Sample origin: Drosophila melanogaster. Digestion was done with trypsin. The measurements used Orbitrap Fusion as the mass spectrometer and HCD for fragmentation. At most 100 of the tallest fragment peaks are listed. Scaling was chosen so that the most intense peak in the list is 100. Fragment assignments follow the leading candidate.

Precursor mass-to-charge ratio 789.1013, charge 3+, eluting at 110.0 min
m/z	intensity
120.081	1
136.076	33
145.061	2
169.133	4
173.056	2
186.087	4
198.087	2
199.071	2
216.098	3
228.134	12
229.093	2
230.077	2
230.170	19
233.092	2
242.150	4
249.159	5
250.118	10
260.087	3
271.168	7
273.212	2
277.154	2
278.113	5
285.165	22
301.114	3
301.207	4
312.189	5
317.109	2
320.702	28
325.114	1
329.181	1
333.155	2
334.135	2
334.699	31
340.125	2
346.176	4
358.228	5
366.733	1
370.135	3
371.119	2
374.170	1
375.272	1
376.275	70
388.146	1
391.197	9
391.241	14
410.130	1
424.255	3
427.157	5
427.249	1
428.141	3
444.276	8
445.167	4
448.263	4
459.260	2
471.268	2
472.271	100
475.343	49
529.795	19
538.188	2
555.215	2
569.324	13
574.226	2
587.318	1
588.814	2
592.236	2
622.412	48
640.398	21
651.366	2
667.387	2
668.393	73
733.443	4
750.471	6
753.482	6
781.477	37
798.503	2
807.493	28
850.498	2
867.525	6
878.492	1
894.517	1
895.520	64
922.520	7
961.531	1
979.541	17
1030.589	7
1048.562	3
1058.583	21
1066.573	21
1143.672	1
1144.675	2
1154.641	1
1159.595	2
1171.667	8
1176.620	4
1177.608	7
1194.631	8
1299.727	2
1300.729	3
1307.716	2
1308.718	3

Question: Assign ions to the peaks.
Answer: imm. F at 120.08; imm. Y at 136.08; internal SG at 145.06; internal GD at 173.06; internal GQ at 186.09; internal QS-H2O at 198.09; internal QS at 216.10; internal LN at 228.13; internal GDG at 230.08; tag ion at 230.17; internal LQ at 242.15; internal YL-CO at 249.16; internal NY-CO at 250.12; internal SGD at 260.09; a1 at 273.21; internal YL at 277.15; internal NY at 278.11; internal DGQ at 301.11; b1 at 301.21; internal SGDG at 317.11; internal LQS at 329.18; internal GQF at 333.16; b2 at 358.23; y1 at 376.28; internal QSGD at 388.15; internal LNY at 391.20; internal NPVL at 424.26; a3 at 444.28; b3 at 472.27; y2 at 475.34; b4 at 569.32; internal PVLNY at 587.32; y9-H2O++ at 588.81; y3 at 622.41; a5 at 640.40; b5-NH3 at 651.37; b5 at 668.39; y4-NH3 at 733.44; y4 at 750.47; a6 at 753.48; b6 at 781.48; y5 at 807.49; a7 at 867.53; b7-NH3 at 878.49; b7 at 895.52; y6 at 922.52; y7-H2O at 961.53; y7 at 979.54; a8 at 1030.59; y8-H2O at 1048.56; b8 at 1058.58; y8 at 1066.57; a9 at 1143.67; a9 iso1 at 1144.68; b9-NH3 at 1154.64; b9 at 1171.67; y9-H2O at 1176.62; y9-NH3 at 1177.61; y9 at 1194.63; b10 at 1299.73; b10 iso1 at 1300.73; y10 at 1307.72; y10 iso1 at 1308.72

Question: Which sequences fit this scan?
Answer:
  [TMT6plex]-AGNPVLNYLQSGDGQFVK[TMT6plex], probability 0.99

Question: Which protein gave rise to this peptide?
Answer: Phosphoenolpyruvate carboxykinase [GTP] (Pepck2, Q7JXB5), residues 193 to 210.

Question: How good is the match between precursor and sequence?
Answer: The calculated m/z is 789.1021, so the error is -1.0 ppm.